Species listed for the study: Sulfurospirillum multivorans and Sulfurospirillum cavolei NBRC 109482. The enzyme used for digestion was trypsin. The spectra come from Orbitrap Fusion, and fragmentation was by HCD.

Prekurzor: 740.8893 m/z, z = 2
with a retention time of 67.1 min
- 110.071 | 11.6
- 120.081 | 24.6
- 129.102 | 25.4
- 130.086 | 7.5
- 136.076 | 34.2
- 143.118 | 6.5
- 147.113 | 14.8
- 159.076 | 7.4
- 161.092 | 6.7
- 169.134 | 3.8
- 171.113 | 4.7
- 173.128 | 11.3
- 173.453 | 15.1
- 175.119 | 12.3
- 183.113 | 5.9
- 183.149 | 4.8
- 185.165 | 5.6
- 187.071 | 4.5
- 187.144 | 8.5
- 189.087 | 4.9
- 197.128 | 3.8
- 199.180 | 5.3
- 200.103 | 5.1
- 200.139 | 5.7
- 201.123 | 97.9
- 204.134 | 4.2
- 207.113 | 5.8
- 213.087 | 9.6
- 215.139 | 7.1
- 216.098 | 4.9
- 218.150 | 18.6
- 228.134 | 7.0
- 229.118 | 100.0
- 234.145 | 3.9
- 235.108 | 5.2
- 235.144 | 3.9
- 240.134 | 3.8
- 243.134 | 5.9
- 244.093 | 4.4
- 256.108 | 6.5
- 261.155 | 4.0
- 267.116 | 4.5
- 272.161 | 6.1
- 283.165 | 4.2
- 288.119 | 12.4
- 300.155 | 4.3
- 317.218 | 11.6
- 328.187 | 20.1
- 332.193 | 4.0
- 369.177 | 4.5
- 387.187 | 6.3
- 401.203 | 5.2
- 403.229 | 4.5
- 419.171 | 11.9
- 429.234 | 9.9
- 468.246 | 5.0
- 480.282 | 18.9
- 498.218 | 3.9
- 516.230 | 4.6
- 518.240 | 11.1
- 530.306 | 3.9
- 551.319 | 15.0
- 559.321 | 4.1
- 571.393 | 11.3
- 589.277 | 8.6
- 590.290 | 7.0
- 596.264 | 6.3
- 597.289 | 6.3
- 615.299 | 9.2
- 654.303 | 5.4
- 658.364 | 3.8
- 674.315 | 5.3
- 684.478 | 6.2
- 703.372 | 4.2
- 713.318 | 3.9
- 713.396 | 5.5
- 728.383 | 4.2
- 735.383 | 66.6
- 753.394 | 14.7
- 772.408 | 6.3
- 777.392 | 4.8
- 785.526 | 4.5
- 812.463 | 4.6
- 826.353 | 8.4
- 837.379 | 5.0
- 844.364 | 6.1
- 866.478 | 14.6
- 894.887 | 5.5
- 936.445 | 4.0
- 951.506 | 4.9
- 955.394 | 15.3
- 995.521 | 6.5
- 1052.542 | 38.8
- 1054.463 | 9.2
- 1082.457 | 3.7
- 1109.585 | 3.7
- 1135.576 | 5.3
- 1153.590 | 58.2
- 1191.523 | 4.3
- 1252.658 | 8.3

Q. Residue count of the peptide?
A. 13 residues in total.

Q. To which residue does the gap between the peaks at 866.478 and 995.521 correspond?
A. Gap 129.043: glutamate (E), residue mass 129.043.

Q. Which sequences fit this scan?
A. DLVTGELW(ox)AYVAK
Match probability: 90%
Runners-up: n/a

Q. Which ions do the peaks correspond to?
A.
ion	m/z
y1 +K	147.11
y2 +A	218.15
y3 +V	317.22
y4 +Y	480.28
y5 +A	551.32
y6 +W(ox)	753.39
y7 +L	866.48
y8 +E	995.52
y9 +G	1052.54
y10 +T	1153.59
y11 +V	1252.66
b2 +DL	229.12
b3 +V	328.19
b4 +T	429.23
b6 +GE	615.30
b7 +L	728.38
y1-H2O	129.10
y1-NH3	130.09
y2-H2O	200.14
y10-H2O	1135.58
b5-H2O	468.25
b6-H2O	597.29
a2	201.12
int. VA-CO	143.12
int. TG	159.08
int. VA	171.11
int. GE	187.07
int. AY-CO	207.11
int. EL-CO	215.14
int. AY	235.11
int. EL	243.13
int. TGE	288.12
int. GEL	300.16
int. VTGE	387.19
int. TGEL	401.20
imm(Y)	136.08

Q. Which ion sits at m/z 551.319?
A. The signal at m/z 551.319 corresponds to y5, namely the last 5 residues (AYVAK), charge 1+.